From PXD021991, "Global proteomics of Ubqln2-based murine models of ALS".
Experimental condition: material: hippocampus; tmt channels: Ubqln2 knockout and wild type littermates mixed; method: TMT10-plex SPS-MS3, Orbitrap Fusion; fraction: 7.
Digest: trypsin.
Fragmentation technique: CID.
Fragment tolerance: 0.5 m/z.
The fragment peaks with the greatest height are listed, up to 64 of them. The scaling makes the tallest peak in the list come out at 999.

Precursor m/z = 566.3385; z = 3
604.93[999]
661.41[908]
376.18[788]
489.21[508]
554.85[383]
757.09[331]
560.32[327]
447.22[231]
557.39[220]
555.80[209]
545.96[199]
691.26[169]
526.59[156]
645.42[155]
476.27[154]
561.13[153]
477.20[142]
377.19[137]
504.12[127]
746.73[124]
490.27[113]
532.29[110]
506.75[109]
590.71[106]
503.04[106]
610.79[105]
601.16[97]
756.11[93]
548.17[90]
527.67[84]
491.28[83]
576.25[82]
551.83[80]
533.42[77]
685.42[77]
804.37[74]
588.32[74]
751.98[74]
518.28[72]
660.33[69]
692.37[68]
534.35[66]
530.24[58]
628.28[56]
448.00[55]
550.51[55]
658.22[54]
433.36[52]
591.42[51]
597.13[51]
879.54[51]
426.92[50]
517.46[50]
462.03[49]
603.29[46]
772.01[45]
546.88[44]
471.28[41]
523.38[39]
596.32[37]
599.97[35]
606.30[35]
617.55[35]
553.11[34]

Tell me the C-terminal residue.
K, that is, lysine.

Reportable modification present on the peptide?
The answer is yes: a TMT 6/10/11-plex tag on the N-terminus and a TMT 6/10/11-plex tag on K11.

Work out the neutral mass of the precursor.
That works out to 1695.994 Da: (m/z − 1.00728) × 3.

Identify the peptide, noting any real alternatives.
(+229.16)-HQLEDVTGVLK(+229.16) (high)

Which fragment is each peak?
b9²⁺ = 604.93, b10²⁺ = 661.41, y1 = 376.18, y2 = 489.21, precursor-H2O³⁺ = 560.32, b7²⁺ = 526.59, y4 = 645.42, b6²⁺ = 476.27, y1 13C = 377.19, y2 13C = 490.27, y3 = 588.32

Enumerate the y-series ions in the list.
y1, y2, y3 and y4.

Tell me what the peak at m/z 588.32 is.
The peak at m/z 588.32 is the ion y3, which here means the last 3 residues (VLK), charge 1+.

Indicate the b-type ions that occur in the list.
b6, b7, b9 and b10.

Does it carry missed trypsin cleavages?
Missed cleavages: none.